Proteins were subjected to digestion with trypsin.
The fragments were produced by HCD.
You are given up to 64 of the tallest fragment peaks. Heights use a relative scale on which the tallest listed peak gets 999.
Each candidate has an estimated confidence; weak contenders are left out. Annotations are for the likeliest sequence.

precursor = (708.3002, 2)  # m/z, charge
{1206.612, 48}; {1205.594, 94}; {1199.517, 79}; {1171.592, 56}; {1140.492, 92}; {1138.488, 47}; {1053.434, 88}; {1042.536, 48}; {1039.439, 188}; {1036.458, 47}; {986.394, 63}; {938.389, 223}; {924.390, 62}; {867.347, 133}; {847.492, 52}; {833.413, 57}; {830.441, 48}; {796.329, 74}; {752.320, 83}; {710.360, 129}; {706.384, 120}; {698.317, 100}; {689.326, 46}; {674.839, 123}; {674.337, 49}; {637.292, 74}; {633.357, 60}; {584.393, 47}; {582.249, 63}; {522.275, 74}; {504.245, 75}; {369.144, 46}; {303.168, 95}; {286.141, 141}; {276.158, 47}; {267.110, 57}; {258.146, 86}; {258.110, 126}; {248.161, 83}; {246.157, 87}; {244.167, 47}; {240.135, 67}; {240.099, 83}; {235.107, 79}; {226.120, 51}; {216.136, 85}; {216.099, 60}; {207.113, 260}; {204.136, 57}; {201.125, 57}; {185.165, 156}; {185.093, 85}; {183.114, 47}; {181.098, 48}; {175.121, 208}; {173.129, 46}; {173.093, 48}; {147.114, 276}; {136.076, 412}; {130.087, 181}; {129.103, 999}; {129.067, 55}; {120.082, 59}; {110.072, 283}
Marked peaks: y1 +R 175.121, y2 +A 246.157, y4 +FE 522.275, y5 +D 637.292, y6 +D 752.320, y7 +D 867.347, y8 +A 938.389, y9 +T 1039.439, y10 +T 1140.492, b3-H2O 258.110, imm. F 120.082
Best hit: SSTTTADDDFEAR
Match confidence: very high, 99%
Elemental formula: C56H86N16O27
Calculated mass: 1414.5848 Da
Mass error: +0.7 ppm
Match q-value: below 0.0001
Observed mass: 1414.586 Da
Order not shown by the fragments: S1-T3, F10-E11